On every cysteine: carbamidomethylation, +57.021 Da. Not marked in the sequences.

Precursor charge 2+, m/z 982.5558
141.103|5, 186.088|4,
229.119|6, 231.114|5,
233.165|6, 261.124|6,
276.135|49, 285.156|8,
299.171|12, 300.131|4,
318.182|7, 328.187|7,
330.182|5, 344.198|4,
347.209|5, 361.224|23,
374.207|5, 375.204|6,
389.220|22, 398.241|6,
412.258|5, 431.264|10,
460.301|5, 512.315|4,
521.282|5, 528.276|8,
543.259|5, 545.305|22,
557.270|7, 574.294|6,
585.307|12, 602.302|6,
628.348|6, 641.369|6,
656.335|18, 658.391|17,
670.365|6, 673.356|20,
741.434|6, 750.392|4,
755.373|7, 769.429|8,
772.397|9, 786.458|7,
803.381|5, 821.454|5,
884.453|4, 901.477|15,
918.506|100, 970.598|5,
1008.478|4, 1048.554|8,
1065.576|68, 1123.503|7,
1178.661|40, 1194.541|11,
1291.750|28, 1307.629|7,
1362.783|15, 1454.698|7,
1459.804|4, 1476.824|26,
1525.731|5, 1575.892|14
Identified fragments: internal NA (186.088) | internal PY (261.124) | b3 (276.135) | internal VNA (285.156) | internal NAL (299.171) | internal NNA (300.131) | internal GFI (318.182) | a4 (361.224) | internal PYL (374.207) | b4 (389.220) | internal IVNA (398.241) | internal NALL (412.258) | y4 (431.264) | y5-NH3 (528.276) | y5 (545.305) | b6-NH3 (585.307) | y6-NH3 (641.369) | y6 (658.391) | b8-NH3 (769.429) | b8 (786.458) | y7 (821.454) | y8-NH3 (901.477) | y8 (918.506) | y9-NH3 (1048.554) | y9 (1065.576) | y10 (1178.661) | y11 (1291.750) | y12 (1362.783) | y13-NH3 (1459.804) | y13 (1476.824) | y14 (1575.892)
Best hit: AGFIVNALLFPYLNNAVK
Match probability: 0.99
Modified residues: none | Elemental formula: C95H146N22O23 | Calculated mass: 1963.0931 Da | From protein: 3-hydroxybutyryl-CoA dehydrogenase (mmgB1, A0ABY3YV66) | Location: 520-537 | Protein's organism: Streptomyces rimosus | Observed mass: 1963.097 Da | Order not fixed by the main ion series: A1-F3, N15-K18

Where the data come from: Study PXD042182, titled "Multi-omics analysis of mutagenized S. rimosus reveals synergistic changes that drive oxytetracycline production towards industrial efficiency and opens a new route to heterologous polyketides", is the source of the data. Taxonomy: Streptomyces rimosus subsp. rimosus. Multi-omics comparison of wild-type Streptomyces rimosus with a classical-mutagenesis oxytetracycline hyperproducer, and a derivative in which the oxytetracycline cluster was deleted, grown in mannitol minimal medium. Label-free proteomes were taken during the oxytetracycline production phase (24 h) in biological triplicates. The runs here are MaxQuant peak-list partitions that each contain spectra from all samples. Experimental condition: material: cells. Proteins were proteolysed with trypsin. Instrument: Q Exactive HF. Where isotope peaks gave a fragment's charge, it was converted to its singly charged m/z.